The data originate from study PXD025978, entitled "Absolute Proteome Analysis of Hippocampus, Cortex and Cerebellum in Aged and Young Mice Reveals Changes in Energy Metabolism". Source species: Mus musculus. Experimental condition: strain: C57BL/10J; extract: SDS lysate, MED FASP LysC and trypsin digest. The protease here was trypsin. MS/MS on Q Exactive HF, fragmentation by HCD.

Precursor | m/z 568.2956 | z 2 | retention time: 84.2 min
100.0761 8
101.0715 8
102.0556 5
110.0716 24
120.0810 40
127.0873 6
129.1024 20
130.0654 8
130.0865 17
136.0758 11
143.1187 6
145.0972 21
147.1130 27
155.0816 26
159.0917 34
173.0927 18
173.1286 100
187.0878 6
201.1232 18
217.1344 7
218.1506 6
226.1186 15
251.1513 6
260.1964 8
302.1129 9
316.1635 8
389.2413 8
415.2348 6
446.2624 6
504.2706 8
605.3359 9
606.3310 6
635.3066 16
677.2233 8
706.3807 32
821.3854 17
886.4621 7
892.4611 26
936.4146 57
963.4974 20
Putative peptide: ATAWTCLLEK (confidence 98%)
Formula: C51H82N12O15S
Error: +2.0 ppm
Intensity explained: 41%
Bonds covered: 6 of 9
Neutral mass: 1134.577 Da
Order not fixed by the main ion series: A1-T2, C6-L7, L8-E9
Annotated peaks: 102.0556 [imm(E)] | 129.1024 [y1-18] | 130.0865 [y1-17] | 145.0972 [a2] | 147.1130 [y1] | 155.0816 [b2-18] | 159.0917 [imm(W)] | 173.0927 [b2] | 226.1186 [b3-18] | 389.2413 [y3] | 605.3359 [y5] | 706.3807 [y6] | 892.4611 [y7] | 963.4974 [y8]